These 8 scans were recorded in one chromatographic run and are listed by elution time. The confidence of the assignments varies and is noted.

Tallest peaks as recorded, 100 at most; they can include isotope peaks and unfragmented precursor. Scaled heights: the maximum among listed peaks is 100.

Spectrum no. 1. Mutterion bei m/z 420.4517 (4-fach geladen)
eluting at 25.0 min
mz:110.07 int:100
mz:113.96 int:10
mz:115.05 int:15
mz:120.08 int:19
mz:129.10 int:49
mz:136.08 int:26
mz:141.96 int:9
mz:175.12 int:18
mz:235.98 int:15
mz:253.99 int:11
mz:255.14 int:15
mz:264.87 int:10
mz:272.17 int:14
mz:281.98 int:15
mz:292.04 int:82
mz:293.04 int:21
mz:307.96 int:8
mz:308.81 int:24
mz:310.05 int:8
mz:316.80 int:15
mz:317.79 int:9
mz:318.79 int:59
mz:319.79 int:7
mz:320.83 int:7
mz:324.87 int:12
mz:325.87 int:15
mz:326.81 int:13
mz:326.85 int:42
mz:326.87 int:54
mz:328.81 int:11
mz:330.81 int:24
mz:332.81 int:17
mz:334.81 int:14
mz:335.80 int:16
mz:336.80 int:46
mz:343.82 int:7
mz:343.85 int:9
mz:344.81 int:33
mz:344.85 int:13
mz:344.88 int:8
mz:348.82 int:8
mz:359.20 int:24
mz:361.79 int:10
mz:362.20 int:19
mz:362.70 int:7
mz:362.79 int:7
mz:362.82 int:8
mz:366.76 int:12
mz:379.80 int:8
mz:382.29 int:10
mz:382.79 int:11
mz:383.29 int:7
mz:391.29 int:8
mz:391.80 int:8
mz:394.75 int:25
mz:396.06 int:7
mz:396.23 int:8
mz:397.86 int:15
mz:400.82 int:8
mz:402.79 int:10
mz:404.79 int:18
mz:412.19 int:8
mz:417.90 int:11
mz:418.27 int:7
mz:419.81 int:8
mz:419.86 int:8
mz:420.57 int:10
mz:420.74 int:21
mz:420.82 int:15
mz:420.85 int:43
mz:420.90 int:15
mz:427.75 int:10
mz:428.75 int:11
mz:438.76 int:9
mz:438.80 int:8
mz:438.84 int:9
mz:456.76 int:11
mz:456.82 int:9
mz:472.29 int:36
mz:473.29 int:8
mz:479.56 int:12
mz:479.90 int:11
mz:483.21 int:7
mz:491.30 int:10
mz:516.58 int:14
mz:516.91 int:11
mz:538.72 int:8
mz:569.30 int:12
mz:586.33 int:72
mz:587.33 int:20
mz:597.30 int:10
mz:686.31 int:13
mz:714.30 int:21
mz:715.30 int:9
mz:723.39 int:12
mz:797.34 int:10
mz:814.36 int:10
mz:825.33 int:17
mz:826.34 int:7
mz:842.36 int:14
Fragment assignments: 110.07 is imm. H | 586.33 is y5 | 472.29 is y4 | 136.08 is imm. Y | 359.20 is y3 | 587.33 is y5+i | 362.20 is y6(2+) | 175.12 is y1 | 115.05 is b2 | 255.14 is y2-NH3 | 272.17 is y2 | 479.56 is y12(3+) | 569.30 is y5-NH3 | 723.39 is y6 | 479.90 is y12(3+)+i | 473.29 is y4+i | 538.72 is b10-NH3(2+) | 362.70 is y6(2+)+i
Candidate sequences:
#1 GGQYRCYGAHNLSPR | 0.99
Mods: none; Matched intensity: 25%; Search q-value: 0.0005; Observed mass: 1677.778 Da; Residues the ladder does not order: Y4-A9

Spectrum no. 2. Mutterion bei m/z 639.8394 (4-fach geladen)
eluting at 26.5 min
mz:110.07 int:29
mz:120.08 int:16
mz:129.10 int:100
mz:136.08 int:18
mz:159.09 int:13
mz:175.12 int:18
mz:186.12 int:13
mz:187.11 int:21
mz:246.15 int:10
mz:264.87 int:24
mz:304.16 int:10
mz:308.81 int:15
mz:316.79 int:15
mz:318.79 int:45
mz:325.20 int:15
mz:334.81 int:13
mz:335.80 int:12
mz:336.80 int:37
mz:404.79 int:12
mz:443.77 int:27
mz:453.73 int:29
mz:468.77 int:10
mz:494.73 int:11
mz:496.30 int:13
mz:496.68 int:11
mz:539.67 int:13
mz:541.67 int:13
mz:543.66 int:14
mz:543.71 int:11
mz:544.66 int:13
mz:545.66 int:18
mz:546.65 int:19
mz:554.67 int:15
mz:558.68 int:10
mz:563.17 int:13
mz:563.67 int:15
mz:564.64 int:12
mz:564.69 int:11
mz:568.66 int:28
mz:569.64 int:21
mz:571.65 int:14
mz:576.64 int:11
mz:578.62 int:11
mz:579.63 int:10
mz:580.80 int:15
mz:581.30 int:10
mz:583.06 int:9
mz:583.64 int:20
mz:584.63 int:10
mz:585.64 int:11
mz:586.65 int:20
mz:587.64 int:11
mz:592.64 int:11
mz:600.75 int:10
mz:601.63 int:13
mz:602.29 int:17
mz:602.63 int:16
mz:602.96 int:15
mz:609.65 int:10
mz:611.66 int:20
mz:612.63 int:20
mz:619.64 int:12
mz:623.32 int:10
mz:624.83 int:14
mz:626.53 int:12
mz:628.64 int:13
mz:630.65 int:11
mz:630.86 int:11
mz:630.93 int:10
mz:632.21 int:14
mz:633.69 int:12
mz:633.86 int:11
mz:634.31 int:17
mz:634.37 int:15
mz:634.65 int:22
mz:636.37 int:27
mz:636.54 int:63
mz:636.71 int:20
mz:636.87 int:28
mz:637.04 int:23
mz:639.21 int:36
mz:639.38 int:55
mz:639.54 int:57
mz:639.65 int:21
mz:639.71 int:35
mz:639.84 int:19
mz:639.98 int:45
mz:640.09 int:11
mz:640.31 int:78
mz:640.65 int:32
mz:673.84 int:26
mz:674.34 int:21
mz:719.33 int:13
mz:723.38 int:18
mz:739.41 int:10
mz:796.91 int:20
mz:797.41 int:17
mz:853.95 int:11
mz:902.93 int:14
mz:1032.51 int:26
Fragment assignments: 110.07 is imm. H | 1032.51 is y9 | 673.84 is y11(2+) | 674.34 is y11(2+)+i | 796.91 is y13(2+) | 639.84 is precursor(4+) | 723.38 is y12(2+) | 175.12 is y1 | 797.41 is y13(2+)+i | 120.08 is imm. F | 580.80 is y10(2+) | 159.09 is imm. W | 719.33 is y6 | 640.09 is precursor(4+)+i | 581.30 is y10(2+)+i | 304.16 is y2
Candidate sequences:
#1 LDHGKDGKIFVWKGKQANTEER | 0.90
Mods: none; Matched intensity: 14%; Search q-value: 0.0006; Observed mass: 2555.328 Da; Residues the ladder does not order: L1-I9, G14-Q16, A17-E20

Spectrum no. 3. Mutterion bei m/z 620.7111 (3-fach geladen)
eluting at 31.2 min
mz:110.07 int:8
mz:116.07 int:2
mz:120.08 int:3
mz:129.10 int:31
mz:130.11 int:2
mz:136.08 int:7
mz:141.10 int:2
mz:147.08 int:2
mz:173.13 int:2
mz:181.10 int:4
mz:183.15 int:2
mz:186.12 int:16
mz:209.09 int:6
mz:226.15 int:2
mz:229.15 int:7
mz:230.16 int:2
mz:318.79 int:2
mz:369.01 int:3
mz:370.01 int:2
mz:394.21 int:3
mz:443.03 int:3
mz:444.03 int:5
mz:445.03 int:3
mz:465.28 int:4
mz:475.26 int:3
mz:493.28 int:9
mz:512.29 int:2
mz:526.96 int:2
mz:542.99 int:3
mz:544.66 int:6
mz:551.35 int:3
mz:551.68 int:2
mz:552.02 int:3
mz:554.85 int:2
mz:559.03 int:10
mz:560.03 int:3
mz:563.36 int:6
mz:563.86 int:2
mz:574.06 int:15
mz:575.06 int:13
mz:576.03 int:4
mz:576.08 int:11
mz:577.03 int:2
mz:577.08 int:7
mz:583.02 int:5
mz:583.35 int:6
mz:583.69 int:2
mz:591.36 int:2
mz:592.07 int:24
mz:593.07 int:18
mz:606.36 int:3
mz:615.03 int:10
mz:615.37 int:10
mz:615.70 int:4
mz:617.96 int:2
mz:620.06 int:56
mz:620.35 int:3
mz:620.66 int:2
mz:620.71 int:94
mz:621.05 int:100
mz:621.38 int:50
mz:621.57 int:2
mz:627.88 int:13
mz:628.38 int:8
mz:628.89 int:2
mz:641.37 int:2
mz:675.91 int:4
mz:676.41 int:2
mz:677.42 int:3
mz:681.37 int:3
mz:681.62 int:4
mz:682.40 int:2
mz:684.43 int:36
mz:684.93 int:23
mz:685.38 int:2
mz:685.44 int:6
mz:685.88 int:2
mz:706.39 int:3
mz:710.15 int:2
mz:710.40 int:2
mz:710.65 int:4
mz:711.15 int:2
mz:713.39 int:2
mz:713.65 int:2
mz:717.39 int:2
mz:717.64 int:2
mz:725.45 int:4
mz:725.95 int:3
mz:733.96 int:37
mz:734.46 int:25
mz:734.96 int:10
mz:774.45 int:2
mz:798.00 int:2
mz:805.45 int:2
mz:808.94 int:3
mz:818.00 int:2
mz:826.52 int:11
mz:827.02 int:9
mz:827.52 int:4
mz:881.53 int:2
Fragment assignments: 621.05 is precursor(3+)+i | 620.71 is precursor(3+) | 621.38 is precursor(3+)+2i | 733.96 is y13(2+) | 684.43 is y12(2+) | 734.46 is y13(2+)+i | 684.93 is y12(2+)+i | 627.88 is y11(2+) | 826.52 is y15(2+) | 615.03 is precursor-NH3(3+) | 734.96 is y13(2+)+2i | 615.37 is precursor-NH3(3+)+i | 827.02 is y15(2+)+i | 493.28 is b5 | 628.38 is y11(2+)+i | 229.15 is y2 | 563.36 is y10(2+) | 209.09 is b2 | 827.52 is y15(2+)+2i | 465.28 is a5 | 725.45 is y13-NH3(2+) | 181.10 is a2 | 675.91 is y12-NH3(2+) | 615.70 is precursor-NH3(3+)+2i | 606.36 is b6 | 725.95 is y13-NH3(2+)+i | 394.21 is b4 | 475.26 is b5-H2O | 551.35 is y15(3+) | 552.02 is y15(3+)+2i | 676.41 is y12-NH3(2+)+i | 554.85 is y10-NH3(2+) | 563.86 is y10(2+)+i | 717.39 is b7-H2O | 230.16 is y2+i | 682.40 is y6-NH3 | 551.68 is y15(3+)+i | 628.89 is y11(2+)+2i | 798.00 is y14(2+) | 818.00 is y15-NH3(2+) | 881.53 is y8-NH3
Candidate sequences:
#1 (pyro)-QPGKVIEVKAKRRTGPL | 0.90
Mods: cyclisation to pyroglutamate on the N-terminus; Matched intensity: 61%; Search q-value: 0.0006; Observed mass: 1859.111 Da; Residues the ladder does not order: Q1-P2, V8-G15, P16-L17

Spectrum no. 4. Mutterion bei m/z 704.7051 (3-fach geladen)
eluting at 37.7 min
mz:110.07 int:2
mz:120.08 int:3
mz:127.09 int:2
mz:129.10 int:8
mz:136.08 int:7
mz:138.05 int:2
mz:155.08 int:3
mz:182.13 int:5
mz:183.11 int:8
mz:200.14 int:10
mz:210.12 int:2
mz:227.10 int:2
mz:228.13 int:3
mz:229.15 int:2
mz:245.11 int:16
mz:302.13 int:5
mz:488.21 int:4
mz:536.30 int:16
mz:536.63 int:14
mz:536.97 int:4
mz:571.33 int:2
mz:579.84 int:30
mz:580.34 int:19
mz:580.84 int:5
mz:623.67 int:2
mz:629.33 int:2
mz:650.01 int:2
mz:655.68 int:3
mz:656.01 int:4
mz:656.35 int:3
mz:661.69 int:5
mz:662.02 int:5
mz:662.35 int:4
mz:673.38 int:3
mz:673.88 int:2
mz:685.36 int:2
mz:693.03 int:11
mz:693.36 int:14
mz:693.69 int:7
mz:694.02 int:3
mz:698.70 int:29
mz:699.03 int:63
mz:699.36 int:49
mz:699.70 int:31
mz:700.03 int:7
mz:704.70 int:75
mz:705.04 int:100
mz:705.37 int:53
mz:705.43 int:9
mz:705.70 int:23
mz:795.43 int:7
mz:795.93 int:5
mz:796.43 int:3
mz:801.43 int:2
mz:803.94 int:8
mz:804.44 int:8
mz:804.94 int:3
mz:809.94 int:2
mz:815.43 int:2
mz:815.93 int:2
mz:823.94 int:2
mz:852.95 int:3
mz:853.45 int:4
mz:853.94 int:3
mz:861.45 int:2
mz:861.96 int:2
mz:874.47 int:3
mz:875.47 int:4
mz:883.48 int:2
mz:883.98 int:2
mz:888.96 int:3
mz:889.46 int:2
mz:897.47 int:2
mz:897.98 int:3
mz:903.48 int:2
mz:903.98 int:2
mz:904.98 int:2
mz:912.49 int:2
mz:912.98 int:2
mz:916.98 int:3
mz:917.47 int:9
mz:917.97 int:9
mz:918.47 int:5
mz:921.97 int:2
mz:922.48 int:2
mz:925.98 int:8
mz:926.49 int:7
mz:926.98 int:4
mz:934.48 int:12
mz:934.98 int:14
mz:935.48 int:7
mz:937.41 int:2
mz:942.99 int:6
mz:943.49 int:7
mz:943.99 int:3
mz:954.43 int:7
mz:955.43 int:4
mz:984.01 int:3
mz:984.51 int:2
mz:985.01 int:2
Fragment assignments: 705.04 is precursor(3+)+i | 704.70 is precursor(3+) | 699.03 is precursor-NH3(3+) | 705.37 is precursor(3+)+2i | 699.36 is precursor-NH3(3+)+i | 699.70 is precursor-NH3(3+)+2i | 579.84 is y10(2+) | 698.70 is precursor-H2O(3+) | 705.70 is precursor(3+)+3i | 580.34 is y10(2+)+i | 245.11 is y2 | 934.98 is y15-NH3(2+)+i | 934.48 is y15-NH3(2+) | 200.14 is a2 | 925.98 is b15-NH3(2+) | 804.44 is y13(2+)+i | 803.94 is y13(2+) | 136.08 is imm. Y | 700.03 is precursor-NH3(3+)+3i | 954.43 is b7 | 935.48 is y15-NH3(2+)+2i | 795.43 is y13-NH3(2+) | 943.49 is y15(2+)+i | 942.99 is y15(2+) | 580.84 is y10(2+)+2i | 795.93 is y13-NH3(2+)+i | 302.13 is y3 | 955.43 is b7+i | 853.45 is y14-NH3(2+)+i | 488.21 is b4-H2O | 155.08 is GP internal | 943.99 is y15(2+)+2i | 228.13 is b2 | 852.95 is y14-NH3(2+) | 897.98 is b14-NH3(2+)+i | 874.47 is y8 | 796.43 is y13-NH3(2+)+2i | 804.94 is y13(2+)+2i | 984.01 is y16-NH3(2+) | 853.94 is y14-NH3(2+)+2i | 120.08 is imm. F | 984.51 is y16-NH3(2+)+i | 937.41 is b7-NH3 | 629.33 is y6-H2O | 127.09 is GP-CO internal | 861.96 is y14(2+)+i | 210.12 is b2-H2O | 823.94 is b13-NH3(2+) | 861.45 is y14(2+) | 571.33 is y10-NH3(2+) | 897.47 is b14-NH3(2+) | 985.01 is y16-NH3(2+)+2i | 227.10 is y2-H2O
Candidate sequences:
#1 QVYDYREKRARVVFGPE | 0.99
Mods: none; Matched intensity: 76%; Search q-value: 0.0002; Observed mass: 2111.093 Da; Residues the ladder does not order: Q1-V2, Y5-E7, K8-R9, A10-F14, P16-E17

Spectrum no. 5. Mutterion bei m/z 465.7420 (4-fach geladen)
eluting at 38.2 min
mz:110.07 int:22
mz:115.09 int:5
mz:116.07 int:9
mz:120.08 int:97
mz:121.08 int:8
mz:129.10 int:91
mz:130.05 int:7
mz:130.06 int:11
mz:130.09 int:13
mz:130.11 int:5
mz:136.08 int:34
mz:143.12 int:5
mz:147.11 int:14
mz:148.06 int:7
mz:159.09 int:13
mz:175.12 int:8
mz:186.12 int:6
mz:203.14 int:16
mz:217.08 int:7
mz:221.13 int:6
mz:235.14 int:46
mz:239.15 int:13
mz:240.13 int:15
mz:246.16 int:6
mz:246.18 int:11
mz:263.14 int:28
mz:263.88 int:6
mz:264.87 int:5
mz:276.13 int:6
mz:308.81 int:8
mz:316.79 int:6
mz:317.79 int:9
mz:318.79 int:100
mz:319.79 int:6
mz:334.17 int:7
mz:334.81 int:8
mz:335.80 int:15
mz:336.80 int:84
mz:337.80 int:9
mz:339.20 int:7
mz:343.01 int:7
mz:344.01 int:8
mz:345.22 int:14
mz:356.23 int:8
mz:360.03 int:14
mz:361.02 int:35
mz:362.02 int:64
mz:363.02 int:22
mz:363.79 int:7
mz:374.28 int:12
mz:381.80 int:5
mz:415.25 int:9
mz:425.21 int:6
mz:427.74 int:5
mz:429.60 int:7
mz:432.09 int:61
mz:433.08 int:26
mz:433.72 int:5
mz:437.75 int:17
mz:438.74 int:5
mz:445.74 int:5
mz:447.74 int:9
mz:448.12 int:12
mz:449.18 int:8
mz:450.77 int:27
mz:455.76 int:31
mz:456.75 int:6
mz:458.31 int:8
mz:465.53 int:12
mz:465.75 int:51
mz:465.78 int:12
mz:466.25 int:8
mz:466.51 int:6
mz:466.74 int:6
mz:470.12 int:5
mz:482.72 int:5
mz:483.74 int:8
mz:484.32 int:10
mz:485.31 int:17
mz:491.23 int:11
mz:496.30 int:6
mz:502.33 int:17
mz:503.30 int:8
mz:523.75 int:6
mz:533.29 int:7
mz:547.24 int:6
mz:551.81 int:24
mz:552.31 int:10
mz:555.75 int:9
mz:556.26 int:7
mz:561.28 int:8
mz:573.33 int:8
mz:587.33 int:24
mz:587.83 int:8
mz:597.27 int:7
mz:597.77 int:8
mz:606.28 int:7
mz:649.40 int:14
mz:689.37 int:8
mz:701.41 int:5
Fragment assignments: 120.08 is imm. F | 129.10 is y1-H2O | 485.31 is y4-NH3 | 502.33 is y4 | 649.40 is y5 | 147.11 is y1 | 130.09 is y1-NH3 | 159.09 is imm. W | 374.28 is y3 | 246.18 is y2 | 491.23 is b7(2+) | 484.32 is y4-H2O | 555.75 is b8(2+) | 597.77 is b9-NH3(2+) | 121.08 is imm. F+i | 561.28 is b4 | 533.29 is a4 | 556.26 is b8(2+)+i | 606.28 is b9(2+) | 597.27 is b9-H2O(2+) | 276.13 is b2 | 547.24 is b8-NH3(2+) | 482.72 is b7-NH3(2+) | 433.72 is y13(4+)
Candidate sequences:
#1 KM(ox)REWFSETFQKVK | 0.99
Mods: oxidation on M2; Matched intensity: 26%; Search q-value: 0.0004; Observed mass: 1858.939 Da; Residues the ladder does not order: R3-E4, W5-S7

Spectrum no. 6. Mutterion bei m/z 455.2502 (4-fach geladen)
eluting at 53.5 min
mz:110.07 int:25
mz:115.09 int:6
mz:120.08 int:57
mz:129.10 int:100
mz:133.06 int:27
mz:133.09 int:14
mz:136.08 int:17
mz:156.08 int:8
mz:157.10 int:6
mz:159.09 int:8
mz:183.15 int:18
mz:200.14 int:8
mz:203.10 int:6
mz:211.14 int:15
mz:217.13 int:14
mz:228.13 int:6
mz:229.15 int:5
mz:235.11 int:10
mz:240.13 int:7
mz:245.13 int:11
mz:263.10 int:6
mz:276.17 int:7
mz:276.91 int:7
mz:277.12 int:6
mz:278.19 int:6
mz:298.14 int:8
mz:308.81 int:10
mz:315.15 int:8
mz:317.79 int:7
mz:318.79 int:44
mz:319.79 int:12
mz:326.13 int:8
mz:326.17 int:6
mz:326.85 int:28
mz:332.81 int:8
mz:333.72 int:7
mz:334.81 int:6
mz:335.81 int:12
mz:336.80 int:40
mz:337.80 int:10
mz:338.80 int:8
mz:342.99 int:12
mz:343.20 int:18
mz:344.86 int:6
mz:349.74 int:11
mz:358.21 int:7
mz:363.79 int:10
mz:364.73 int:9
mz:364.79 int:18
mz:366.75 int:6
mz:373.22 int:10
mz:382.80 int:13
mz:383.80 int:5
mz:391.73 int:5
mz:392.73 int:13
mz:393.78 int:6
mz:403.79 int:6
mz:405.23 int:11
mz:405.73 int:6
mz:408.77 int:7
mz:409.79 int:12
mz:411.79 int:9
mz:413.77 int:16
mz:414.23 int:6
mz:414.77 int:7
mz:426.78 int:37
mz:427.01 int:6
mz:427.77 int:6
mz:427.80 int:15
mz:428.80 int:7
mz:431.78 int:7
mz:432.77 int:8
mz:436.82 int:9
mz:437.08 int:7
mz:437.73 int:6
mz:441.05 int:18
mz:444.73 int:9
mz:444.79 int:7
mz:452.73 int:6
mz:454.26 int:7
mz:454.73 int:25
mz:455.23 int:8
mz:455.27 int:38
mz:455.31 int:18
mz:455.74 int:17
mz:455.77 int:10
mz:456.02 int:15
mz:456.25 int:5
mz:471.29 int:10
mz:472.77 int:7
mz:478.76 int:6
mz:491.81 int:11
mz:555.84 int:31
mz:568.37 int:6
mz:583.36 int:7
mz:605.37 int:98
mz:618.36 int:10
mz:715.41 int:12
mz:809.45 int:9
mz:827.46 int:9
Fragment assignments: 120.08 is imm. F | 133.06 is y1 | 343.20 is y3 | 715.41 is y6 | 405.23 is b7-H2O(2+) | 471.29 is y4 | 618.36 is y5 | 827.46 is b7 | 809.45 is b7-H2O | 240.13 is b2-H2O | 358.21 is y6(2+) | 228.13 is y2-H2O | 478.76 is b8-H2O(2+) | 405.73 is b7-H2O(2+)+i | 326.17 is y3-NH3 | 414.23 is b7(2+)
Candidate sequences:
#1 EKKVNIDFEPFKPIN | 0.90
Mods: none; Matched intensity: 15%; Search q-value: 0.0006; Observed mass: 1816.972 Da; Residues the ladder does not order: E1-D7, F8-E9, P13-I14

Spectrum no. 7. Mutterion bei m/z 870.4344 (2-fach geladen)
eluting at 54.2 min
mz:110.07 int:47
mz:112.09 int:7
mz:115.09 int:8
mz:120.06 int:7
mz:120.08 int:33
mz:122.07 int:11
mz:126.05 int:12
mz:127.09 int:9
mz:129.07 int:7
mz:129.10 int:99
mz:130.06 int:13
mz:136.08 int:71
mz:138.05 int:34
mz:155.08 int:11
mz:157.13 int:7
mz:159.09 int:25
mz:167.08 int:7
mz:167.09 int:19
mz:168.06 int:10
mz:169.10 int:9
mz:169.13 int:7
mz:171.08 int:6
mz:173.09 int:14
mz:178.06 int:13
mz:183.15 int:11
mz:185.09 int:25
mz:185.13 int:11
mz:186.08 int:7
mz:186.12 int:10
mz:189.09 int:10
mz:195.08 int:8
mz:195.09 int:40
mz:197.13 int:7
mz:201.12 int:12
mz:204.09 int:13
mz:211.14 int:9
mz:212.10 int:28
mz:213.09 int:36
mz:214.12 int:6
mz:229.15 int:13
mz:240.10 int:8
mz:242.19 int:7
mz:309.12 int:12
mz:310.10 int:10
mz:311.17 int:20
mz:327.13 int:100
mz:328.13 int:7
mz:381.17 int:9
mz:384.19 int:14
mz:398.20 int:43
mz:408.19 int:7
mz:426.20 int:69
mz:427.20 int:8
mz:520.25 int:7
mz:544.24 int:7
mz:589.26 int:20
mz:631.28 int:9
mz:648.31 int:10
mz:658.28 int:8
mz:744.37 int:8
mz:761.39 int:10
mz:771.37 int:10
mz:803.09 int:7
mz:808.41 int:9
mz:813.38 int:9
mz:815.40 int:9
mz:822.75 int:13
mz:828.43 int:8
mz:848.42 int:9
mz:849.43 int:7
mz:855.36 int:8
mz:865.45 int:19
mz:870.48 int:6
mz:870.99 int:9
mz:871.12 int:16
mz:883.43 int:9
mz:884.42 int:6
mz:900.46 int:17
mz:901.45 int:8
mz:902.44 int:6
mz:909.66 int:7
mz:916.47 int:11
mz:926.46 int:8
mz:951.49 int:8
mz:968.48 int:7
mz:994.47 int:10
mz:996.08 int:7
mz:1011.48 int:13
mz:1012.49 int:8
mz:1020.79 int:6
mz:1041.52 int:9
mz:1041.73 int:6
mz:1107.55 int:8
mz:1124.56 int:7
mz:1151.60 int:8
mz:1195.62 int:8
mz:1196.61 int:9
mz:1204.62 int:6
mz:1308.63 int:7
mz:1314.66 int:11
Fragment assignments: 327.13 is b3 | 136.08 is imm. Y | 426.20 is b4 | 398.20 is a4 | 213.09 is b2 | 185.09 is a2 | 311.17 is PNV internal | 589.26 is b5 | 173.09 is y2-H2O | 309.12 is b3-H2O | 1314.66 is y11 | 771.37 is b7-H2O | 310.10 is b3-NH3 | 658.28 is b6-H2O | 427.20 is b4+i | 1151.60 is y10 | 951.49 is y8 | 195.08 is b2-H2O | 120.06 is y1 | 408.19 is b4-H2O | 520.25 is KYNN internal | 328.13 is b3+i
Candidate sequences:
#1 DPNVYSIKYNNQLAT | 0.99
Mods: none; Matched intensity: 35%; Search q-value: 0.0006; Observed mass: 1738.854 Da; Residues the ladder does not order: D1-P2, S6-I7, K8-A14

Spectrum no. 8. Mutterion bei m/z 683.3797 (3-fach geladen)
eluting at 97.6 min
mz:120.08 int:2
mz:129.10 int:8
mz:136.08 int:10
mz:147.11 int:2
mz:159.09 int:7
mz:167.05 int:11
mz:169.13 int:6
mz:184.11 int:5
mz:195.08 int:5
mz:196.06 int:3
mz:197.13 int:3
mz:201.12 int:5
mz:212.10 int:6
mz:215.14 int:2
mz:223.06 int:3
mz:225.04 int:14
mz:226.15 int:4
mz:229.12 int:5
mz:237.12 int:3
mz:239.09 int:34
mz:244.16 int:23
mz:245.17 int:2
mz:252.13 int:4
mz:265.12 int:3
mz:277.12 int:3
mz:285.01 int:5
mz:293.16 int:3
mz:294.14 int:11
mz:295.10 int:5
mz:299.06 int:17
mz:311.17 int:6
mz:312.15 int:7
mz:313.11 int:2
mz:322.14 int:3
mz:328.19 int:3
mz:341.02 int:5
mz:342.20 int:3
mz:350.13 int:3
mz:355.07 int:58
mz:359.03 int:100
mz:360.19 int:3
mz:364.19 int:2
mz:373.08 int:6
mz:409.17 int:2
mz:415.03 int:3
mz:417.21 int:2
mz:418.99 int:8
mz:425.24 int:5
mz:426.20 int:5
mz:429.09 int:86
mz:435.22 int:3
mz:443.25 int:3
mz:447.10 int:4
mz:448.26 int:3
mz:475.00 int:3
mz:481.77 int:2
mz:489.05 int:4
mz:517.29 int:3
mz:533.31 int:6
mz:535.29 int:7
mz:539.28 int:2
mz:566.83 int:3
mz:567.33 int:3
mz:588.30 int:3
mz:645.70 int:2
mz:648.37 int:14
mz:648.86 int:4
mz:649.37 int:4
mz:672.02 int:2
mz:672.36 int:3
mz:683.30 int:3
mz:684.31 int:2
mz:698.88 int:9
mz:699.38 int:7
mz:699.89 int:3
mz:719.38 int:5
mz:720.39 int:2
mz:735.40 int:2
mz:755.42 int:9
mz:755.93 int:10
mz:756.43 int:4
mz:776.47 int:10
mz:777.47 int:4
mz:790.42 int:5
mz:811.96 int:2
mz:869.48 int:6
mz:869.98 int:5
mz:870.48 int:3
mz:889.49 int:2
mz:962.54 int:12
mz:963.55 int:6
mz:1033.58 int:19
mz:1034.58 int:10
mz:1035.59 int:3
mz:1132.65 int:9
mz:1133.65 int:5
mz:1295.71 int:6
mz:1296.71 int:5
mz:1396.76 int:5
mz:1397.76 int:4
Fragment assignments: 244.16 is y2 | 1033.58 is y9 | 648.37 is y6 | 962.54 is y8 | 294.14 is b3-NH3 | 1034.58 is y9+i | 776.47 is y7 | 755.93 is y13(2+)+i | 136.08 is imm. Y | 755.42 is y13(2+) | 698.88 is y12(2+) | 1132.65 is y10 | 129.10 is y1-H2O | 535.29 is y5 | 312.15 is PVD internal | 699.38 is y12(2+)+i | 159.09 is imm. W | 963.55 is y8+i | 1295.71 is y11 | 869.48 is y15(2+) | 311.17 is b3 | 212.10 is b2 | 425.24 is PVDI internal | 1396.76 is y12 | 869.98 is y15(2+)+i | 1133.65 is y10+i | 195.08 is b2-NH3 | 426.20 is b4 | 184.11 is a2 | 1296.71 is y11+i | 649.37 is y6+i | 777.47 is y7+i | 1397.76 is y12+i | 226.15 is y2-H2O | 756.43 is y13(2+)+2i | 699.89 is y12(2+)+2i | 566.83 is y10(2+) | 567.33 is y10(2+)+i | 435.22 is TYVA internal | 1035.59 is y9+2i | 870.48 is y15(2+)+2i | 517.29 is y9(2+) | 328.19 is VDI internal | 342.20 is DIL internal | 448.26 is y4 | 293.16 is b3-H2O | 443.25 is DILT internal | 147.11 is y1 | 409.17 is b4-NH3 | 735.40 is b7-H2O | 120.08 is imm. F | 245.17 is y2+i | 481.77 is y8(2+) | 364.19 is TYV internal | 539.28 is b5 | 811.96 is y14(2+)
Candidate sequences:
#1 NPVDILTYVAWKISGFPK | 0.70
#2 NPVDILTYVAWKLSGFPK | 0.30
Observed mass: 2047.117 Da

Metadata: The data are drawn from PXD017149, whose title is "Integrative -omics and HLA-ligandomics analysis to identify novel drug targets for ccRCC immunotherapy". Sample source (organism): Homo sapiens. Recorded for this sample: material: tumor tissue; clinical group: clear cell renal cell carcinoma; extract: HLA class II peptides (Tü39 and L243 immunoprecipitation). A protease was not used on the sample before the peptides were measured. These are HCD spectra acquired on LTQ Orbitrap.